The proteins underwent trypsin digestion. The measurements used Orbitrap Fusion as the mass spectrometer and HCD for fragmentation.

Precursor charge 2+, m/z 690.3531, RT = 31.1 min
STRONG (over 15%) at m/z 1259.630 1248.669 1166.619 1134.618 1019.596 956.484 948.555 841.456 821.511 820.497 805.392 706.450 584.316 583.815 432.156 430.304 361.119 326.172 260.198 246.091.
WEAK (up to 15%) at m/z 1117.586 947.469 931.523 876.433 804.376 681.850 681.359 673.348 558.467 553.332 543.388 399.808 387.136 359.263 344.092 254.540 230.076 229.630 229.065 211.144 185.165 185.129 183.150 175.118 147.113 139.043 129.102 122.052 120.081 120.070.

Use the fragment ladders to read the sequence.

Precursor m/z = 690.3531, charge = 2+, neutral mass = 1378.692 Da.

Stepping through the y ions from the C-terminus, beginning from water plus a proton (19.018):
y1 147.113: +128.095 = K
y2 260.198: +113.085 = L/I
y3 359.263: +99.065 = V
y4 430.304: +71.041 = A
y5 543.388: +113.084 = L/I
y6 706.450: +163.062 = Y
y7 820.497: +114.047 = N
y8 948.555: +128.058 = Q
y9 1019.596: +71.041 = A
y10 1134.618: +115.022 = D
y11 1248.669: +114.051 = N
Delta mass, final y ion to intact peptide (MH+): 131.03 = M

The b ladder begins at 1.007 (a proton) and is read from the N-terminus:
b2 246.091: +245.084 = maybe M + N; order not shown
b3 361.119: +115.028 = D
b4 432.156: +71.037 = A

Answer: the peptide is MNDAQNYIAVIK, with calculated mass 1378.691 Da. Telling L from I takes more than these masses.

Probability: 0.99
Peaks accounted for: 129.102: y1-18; 147.113: y1; 185.129: internal IA; 229.065: b2-17; 230.076: internal ND; 246.091: b2; 260.198: y2; 344.092: b3-17; 359.263: y3; 361.119: b3; 430.304: y4; 432.156: b4; 543.388: y5; 706.450: y6; 820.497: y7; 931.523: y8-17; 948.555: y8; 1019.596: y9; 1117.586: y10-17; 1134.618: y10; 1248.669: y11